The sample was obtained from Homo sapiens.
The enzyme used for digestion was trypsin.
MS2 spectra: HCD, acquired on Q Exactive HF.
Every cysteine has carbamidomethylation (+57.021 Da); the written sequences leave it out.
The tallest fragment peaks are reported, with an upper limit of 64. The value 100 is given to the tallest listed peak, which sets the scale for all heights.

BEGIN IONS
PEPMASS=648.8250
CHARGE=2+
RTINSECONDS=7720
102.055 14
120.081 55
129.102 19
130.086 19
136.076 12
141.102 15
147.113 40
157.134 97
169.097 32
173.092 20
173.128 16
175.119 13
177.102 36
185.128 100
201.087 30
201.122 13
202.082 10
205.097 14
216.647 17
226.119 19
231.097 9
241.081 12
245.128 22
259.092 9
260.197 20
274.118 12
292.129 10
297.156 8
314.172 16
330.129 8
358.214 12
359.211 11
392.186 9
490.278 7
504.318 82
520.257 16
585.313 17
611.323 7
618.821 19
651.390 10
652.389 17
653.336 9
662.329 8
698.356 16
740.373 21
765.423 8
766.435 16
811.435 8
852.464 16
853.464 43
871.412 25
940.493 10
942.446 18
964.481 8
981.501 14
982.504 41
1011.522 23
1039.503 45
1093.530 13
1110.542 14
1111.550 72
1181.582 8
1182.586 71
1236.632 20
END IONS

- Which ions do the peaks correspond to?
  175.119	y1
490.278	y4
653.336	y5
740.373	y6
871.412	y7
942.446	y8
1039.503	y9
520.257	y9 2+
120.081	immonium F
136.076	immonium Y

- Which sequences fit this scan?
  {"GSIPAMSYAPFR": 0.99}
Probable second peptide in the scan: IAEESNFPFIK [z=2] - y1 147.113, b2 185.128, y2 260.197, b3 314.172, y4 504.318, y5 651.390, y7 852.464, y8 981.501, y9 1110.542, y10 1181.582